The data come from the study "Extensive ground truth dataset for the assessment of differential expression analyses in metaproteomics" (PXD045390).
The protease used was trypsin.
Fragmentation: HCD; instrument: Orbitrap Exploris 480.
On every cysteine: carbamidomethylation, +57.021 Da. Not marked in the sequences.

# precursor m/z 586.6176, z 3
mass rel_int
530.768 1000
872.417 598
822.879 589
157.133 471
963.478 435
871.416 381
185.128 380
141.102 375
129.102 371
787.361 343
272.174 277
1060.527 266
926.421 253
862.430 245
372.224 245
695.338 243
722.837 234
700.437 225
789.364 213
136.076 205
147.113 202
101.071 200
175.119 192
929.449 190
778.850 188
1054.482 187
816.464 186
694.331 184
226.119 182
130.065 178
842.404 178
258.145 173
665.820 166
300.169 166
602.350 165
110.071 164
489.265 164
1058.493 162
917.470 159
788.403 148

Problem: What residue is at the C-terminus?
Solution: Arginine [R].

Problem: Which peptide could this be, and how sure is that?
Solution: IAENYLQHAEHYNR [0.99]

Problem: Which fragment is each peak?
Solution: 101.071 imm Q; 110.071 imm H; 136.076 imm Y; 157.133 a2+; 175.119 y1+; 185.128 b2+; 665.820 y10++; 722.837 y11++; 778.850 y12-NH3++; 787.361 y12++; 789.364 y6+; 822.879 y13++; 926.421 y7+; 1054.482 y8+